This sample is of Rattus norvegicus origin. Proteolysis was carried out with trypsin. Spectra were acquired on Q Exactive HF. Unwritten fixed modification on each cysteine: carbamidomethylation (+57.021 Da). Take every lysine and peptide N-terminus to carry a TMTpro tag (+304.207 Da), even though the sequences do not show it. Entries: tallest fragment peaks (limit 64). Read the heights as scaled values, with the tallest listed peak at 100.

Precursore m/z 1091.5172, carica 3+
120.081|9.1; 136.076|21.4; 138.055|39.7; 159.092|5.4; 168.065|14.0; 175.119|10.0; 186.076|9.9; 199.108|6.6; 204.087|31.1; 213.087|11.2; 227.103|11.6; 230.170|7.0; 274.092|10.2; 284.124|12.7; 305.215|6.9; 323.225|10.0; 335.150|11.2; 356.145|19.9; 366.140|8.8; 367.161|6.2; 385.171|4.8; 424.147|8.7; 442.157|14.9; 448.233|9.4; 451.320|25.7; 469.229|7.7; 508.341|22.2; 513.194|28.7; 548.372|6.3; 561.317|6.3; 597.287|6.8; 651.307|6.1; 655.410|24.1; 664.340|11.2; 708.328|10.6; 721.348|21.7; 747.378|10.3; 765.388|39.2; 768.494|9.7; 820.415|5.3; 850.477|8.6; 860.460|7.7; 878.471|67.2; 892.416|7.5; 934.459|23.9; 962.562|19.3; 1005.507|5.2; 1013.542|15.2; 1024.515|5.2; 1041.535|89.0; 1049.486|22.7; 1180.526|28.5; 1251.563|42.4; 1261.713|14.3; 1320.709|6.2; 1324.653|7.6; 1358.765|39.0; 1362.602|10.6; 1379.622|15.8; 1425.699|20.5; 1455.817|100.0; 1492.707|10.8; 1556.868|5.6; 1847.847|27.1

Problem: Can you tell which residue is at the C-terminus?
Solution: R, that is, arginine.

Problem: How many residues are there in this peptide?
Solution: 25 amino acid residues.

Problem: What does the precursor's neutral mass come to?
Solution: Multiplying (m/z − 1.00728) by 3 gives a neutral mass of 3271.530 Da.

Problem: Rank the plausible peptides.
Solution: NMNTLYPDATPEELQAMDNVCIICR (secure)

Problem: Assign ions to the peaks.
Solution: 1041.535 is b(6), 878.471 is b(5), 1251.563 is y(10), 765.388 is b(4), 1180.526 is y(9), 1847.847 is y(15), 934.459 is y(7), 1049.486 is y(8), 721.348 is y(5), 136.076 is imm Y, 1425.699 is b(10), 356.145 is int(PEE), 1379.622 is y(11), 1013.542 is a(6), 284.124 is int(PDA), 227.103 is int(PE), 213.087 is int(PD), 664.340 is b(3), 335.150 is y(2), 1492.707 is y(12), 1362.602 is y(11)-NH3, 747.378 is b(4)-H2O, 175.119 is y(1), 448.233 is y(3), 850.477 is a(5), 860.460 is b(5)-H2O, 469.229 is int(PEEL), 1324.653 is b(9), 305.215 is cleaved tag, 597.287 is int(PEELQ), 199.108 is int(TP), 561.317 is y(4), 820.415 is y(6), 1024.515 is b(6)-NH3, 385.171 is int(PDAT)

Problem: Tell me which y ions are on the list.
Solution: y1, y2, y3, y4, y5, y6, y7, y8, y9, y10, y11, y12 and y15.

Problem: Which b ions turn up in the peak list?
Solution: b3, b4, b5, b6, b9 and b10.

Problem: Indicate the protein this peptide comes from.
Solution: E3 ubiquitin-protein ligase synoviolin (Syvn1, A6HZC1), residues 271 to 295.

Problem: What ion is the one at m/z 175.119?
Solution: mz=175.119; ion=y(1); description=the last residue (R), charge 1+